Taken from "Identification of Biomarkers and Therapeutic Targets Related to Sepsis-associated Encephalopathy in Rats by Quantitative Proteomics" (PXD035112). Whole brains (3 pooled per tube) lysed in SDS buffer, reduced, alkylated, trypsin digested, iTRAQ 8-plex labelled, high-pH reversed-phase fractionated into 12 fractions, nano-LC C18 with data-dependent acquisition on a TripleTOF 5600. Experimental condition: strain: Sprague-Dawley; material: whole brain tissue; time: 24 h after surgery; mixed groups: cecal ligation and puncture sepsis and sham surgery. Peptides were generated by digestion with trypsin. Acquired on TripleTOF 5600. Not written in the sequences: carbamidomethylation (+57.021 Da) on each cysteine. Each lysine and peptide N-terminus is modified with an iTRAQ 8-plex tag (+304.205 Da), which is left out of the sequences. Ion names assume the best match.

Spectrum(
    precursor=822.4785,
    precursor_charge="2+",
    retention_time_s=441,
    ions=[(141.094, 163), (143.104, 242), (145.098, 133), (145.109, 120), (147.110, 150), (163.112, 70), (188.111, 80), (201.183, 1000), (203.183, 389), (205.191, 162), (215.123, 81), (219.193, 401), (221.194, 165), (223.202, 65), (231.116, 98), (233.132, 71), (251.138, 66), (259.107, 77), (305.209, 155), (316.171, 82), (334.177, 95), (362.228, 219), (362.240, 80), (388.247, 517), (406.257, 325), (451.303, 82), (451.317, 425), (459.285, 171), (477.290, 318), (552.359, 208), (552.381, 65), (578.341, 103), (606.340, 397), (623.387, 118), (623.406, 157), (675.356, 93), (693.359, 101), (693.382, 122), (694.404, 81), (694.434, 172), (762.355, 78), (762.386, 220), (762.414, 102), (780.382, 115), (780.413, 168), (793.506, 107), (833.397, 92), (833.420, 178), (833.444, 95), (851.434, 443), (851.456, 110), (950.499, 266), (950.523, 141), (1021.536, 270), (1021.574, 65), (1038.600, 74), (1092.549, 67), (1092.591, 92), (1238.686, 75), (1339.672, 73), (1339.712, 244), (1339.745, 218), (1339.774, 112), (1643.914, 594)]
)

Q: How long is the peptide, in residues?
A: 11 residues long.

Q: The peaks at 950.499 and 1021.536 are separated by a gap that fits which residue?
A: Measured gap 71.037 versus residue mass 71.037: a match to alanine (A).

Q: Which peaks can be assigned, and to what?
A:
  451.32 y1 +K
  552.36 y2 +T
  623.41 y3 +A
  694.43 y4 +A
  793.51 y5 +V
  1038.60 y8 +SSA
  1238.69 y10 +AE
  406.26 b1 +T
  477.29 b2 +A
  606.34 b3 +E
  693.38 b4 +S
  780.41 b5 +S
  851.43 b6 +A
  950.50 b7 +V
  1021.54 b8 +A
  1092.59 b9 +A
  388.25 y5-H2O^2
  1021.57 y8-NH3
  459.29 b2-H2O
  675.36 b4-H2O
  762.39 b5-H2O
  833.42 b6-H2O
  578.34 a3
  305.21 intact tag

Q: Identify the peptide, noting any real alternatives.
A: TAESSAVAATK
Certainty: 99%
Other contenders: none

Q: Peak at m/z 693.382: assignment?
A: What appears at m/z 693.382 is b4, namely the first 4 residues (TAES), charge 1+.